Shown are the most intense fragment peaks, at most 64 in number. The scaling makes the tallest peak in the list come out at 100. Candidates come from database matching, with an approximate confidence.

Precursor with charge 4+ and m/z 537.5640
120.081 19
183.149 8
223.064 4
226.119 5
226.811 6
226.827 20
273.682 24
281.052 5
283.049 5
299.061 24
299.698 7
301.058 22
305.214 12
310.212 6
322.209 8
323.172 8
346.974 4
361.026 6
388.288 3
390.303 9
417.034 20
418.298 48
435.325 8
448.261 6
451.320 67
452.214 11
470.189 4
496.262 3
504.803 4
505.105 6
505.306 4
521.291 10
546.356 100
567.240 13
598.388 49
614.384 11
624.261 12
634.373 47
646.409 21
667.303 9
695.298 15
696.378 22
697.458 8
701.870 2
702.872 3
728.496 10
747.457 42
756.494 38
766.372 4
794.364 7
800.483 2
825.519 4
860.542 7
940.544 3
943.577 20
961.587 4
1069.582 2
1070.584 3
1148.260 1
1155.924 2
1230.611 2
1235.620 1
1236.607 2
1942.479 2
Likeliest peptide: (+304.21)-IQPLPPQEDGAVFK(+304.21) (near certain)
Modified residues: a TMTpro tag on the N-terminus and a TMTpro tag on K14
Monoisotopic mass: 2146.2283 Da
Explained intensity: 52%
Cleavages seen: 9 of 13
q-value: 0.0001
Order taken from the database: P3-L4, P5-Q7, G10-A11
Peak identities: y1 451.320, y2 598.388, y2²⁺ 299.698, y3 697.458, y5 825.519, y6 940.544, y7 1069.582, y10²⁺ 696.378, b1 418.298, b2 546.356, b4 756.494, a1 390.303, a4 728.496, internal-QP 226.119, internal-PPQ 323.172, internal-PPQE 452.214, internal-PQED 470.189, internal-PPQED 567.240, internal-PPQEDG 624.261, Imm-F 120.081, whole tag 305.214

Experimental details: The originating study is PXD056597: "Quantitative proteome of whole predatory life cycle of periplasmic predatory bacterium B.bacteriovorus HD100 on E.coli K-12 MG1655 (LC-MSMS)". Organism of origin: Bdellovibrio bacteriovorus HD100. Recorded for this sample: strain: HD100 and K-12 MG1655; material: cell pellet; genotype: wild type; medium: Ca/HEPES buffer. Digest: trypsin. Acquisition was done on Orbitrap Fusion Lumos.